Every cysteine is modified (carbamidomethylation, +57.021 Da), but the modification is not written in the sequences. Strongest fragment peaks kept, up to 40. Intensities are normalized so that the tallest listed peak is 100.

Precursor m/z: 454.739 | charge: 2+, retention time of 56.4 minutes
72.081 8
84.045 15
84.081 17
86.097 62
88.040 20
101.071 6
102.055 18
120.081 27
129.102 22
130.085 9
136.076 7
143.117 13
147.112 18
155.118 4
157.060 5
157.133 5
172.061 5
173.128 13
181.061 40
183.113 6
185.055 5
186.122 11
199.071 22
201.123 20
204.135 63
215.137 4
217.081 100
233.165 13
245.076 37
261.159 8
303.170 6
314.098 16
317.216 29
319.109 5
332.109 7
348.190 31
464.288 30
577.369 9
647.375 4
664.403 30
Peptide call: DESIFIGK
Conf.: confident, 99%
Other candidates: none in contention
Mods: none | Theoretical neutral mass: 907.4651 Da | Intensity explained: 83% | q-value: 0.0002 | Organism: Saccharomyces cerevisiae | Precursor neutral mass: 907.463 Da | Residues whose order the peaks leave open: D1-E2
Fragment assignments:
ion	m/z
immonium E-18	84.05
immonium K-17	84.08
immonium L/I	86.10
a1	88.04
immonium E	102.06
immonium F	120.08
y1-18	129.10
y1-17	130.09
y1	147.11
SI-28 internal	173.13
SI-18 internal	183.11
y2-18	186.12
SI internal	201.12
y2	204.14
a2	217.08
IF-28 internal	233.17
b2	245.08
IF internal	261.16
b3-18	314.10
y3	317.22
b3	332.11
SIF internal	348.19
y4	464.29
y5	577.37
y6-17	647.38
y6	664.40

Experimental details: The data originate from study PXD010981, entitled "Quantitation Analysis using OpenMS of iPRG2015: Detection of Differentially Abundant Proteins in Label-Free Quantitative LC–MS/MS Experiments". organism=Saccharomyces cerevisiae. Experimental condition: strain: S288c (ATCC 204508); material: tryptic digest of whole cells with spiked-in protein digests; spike-in mixture: sample 1. Enzymatic digestion was performed using trypsin. Run on Q Exactive, fragmented with HCD.